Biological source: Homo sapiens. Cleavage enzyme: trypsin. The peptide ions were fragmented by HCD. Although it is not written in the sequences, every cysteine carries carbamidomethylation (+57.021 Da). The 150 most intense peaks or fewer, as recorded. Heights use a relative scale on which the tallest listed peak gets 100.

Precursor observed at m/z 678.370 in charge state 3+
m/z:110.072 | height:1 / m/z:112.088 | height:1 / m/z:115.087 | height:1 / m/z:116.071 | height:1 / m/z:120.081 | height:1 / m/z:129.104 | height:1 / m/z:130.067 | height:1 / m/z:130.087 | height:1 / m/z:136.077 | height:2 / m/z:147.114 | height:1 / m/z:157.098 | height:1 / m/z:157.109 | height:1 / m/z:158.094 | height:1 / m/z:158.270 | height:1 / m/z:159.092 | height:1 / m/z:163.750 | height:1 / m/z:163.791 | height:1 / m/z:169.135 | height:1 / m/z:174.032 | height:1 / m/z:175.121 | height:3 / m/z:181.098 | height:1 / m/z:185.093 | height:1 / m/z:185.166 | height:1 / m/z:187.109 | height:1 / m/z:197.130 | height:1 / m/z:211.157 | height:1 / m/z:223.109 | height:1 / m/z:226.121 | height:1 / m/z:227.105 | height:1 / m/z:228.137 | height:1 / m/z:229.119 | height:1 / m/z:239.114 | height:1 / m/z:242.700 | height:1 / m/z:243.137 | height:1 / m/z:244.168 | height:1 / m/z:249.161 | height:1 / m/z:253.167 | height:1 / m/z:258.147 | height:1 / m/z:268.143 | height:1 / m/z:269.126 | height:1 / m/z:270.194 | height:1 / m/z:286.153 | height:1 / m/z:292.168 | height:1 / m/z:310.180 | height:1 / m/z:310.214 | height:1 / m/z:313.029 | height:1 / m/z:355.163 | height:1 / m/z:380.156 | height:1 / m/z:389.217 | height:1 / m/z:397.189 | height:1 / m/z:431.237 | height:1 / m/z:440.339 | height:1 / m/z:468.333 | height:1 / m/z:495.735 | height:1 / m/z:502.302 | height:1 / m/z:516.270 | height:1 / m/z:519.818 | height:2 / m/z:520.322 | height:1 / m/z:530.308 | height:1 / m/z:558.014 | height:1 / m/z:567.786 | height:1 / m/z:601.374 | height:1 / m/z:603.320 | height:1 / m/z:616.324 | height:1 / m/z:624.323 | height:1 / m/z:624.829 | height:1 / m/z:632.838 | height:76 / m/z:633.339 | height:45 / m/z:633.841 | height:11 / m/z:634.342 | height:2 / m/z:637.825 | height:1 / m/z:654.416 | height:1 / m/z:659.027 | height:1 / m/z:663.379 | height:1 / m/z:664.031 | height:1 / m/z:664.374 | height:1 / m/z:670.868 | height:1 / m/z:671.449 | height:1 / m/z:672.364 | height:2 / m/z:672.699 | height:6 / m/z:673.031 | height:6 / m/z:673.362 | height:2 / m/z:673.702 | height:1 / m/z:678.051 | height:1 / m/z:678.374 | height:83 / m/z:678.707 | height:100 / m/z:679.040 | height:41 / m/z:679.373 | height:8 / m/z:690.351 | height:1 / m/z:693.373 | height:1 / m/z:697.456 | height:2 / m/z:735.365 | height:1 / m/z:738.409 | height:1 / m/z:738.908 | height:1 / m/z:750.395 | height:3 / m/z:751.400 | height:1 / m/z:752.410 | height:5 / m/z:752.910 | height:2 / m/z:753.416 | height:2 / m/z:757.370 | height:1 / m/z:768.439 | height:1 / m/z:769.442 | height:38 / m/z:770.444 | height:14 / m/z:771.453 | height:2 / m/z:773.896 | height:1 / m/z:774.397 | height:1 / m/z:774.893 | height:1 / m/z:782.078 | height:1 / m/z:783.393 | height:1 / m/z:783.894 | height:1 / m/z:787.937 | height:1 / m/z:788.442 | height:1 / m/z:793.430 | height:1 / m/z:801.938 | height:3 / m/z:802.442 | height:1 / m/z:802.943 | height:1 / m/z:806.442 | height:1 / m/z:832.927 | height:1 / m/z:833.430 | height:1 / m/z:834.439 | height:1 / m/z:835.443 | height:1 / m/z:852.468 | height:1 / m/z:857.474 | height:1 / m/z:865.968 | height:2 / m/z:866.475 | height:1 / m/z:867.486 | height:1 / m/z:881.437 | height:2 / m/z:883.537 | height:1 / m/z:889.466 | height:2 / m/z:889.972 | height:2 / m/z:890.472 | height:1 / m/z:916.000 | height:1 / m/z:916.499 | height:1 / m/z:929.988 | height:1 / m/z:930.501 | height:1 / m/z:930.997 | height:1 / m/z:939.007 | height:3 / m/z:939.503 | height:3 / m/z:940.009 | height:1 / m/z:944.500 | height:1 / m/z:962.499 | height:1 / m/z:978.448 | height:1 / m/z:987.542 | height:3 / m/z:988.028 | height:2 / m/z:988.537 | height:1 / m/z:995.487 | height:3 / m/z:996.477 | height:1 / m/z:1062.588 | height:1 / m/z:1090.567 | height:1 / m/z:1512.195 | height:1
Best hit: RVLVWDLRNMGYVQQR (confident, 99%)
Calculated mass: 2032.0789 Da
From protein: Mitotic checkpoint protein BUB3 (BUB3, O43684)
Position in protein: 158-173
Protein's organism: Homo sapiens
Ions assigned: R-NH3 immonium (112.088); b2-NH3++ (120.081); Y immonium (136.077); y1-H2O+ (157.109); y1-NH3+ (158.094); W immonium (159.092); y1+ (175.121); int(VQ) (228.137); int(DL) (229.119); int(LR) (270.194); y2-NH3+ (286.153); y3+ (431.237); a4+ (440.339); b4+ (468.333); b8++ (519.818); b8++ isotope (520.322); y4+ (530.308); y9-NH3++ (567.786); y10-NH3++ (624.323); y10-NH3++ isotope (624.829); y10++ (632.838); y10++ isotope (633.339); y10++ 2nd isotope (633.841); y10++ 3rd isotope (634.342); b5+ (654.416); b11++ (670.868); p-H2O+++ (672.364); p-NH3+++ (672.699); p-NH3+++ isotope (673.031); p-NH3+++ 2nd isotope (673.362); p-NH3+++ 3rd isotope (673.702); p+++ (678.374); p+++ isotope (678.707); p+++ 2nd isotope (679.040); p+++ 3rd isotope (679.373); y11++ (690.351); y5+ (693.373); y6+ (750.395); y6+ isotope (751.400); b12++ (752.410); b12++ isotope (752.910); b12++ 2nd isotope (753.416); b6+ (769.442); b6+ isotope (770.444); b6+ 2nd isotope (771.453); y12++ (783.393); y12++ isotope (783.894); b13-NH3++ (793.430); b13++ (801.938); b13++ isotope (802.442); b13++ 2nd isotope (802.943); y13++ (832.927); y13++ isotope (833.430); b14++ (865.968); b14++ isotope (866.475); y7+ (881.437); y14++ (889.466); y14++ isotope (889.972); y14++ 2nd isotope (890.472); y15++ (939.007); y15++ isotope (939.503); y15++ 2nd isotope (940.009); y8-NH3+ (978.448); y8+ (995.487)